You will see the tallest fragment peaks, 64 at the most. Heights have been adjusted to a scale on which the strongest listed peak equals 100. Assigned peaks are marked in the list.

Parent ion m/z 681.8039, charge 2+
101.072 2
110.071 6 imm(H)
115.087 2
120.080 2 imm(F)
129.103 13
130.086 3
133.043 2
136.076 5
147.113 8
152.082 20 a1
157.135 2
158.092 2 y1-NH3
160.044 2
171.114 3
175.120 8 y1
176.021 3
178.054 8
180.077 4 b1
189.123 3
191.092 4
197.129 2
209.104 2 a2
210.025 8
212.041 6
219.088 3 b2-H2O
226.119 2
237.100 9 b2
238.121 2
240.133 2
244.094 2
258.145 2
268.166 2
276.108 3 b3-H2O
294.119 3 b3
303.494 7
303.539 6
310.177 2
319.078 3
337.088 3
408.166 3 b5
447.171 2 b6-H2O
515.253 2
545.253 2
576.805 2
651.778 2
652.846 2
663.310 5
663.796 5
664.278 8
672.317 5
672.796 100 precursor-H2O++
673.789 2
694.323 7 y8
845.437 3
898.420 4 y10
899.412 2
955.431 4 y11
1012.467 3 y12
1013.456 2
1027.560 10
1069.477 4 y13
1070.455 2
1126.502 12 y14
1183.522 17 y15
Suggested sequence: [Acetyl]-HGGGGGGFGGGGFGSR
ID confidence: 85%
Modified residues: acetylation on the N-terminus; Bonds covered: 8 of 15; Protein match: Keratin, type II cytoskeletal 2 epidermal (KRT2, P35908); Order not shown by the fragments: G7-F8, G9-S15

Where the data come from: Origin (species): Cohnella sp. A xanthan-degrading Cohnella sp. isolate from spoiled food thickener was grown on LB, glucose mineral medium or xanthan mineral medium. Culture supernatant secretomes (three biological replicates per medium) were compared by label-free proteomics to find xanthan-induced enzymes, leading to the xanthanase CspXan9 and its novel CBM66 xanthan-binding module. Sample conditions: strain: 56 VKM B-36720; genome: JAZDQE000000000; material: culture supernatant (secretome); extract: in-gel tryptic digest. Proteins were cut into peptides with trypsin. How were the spectra acquired? On Q Exactive HF, using HCD.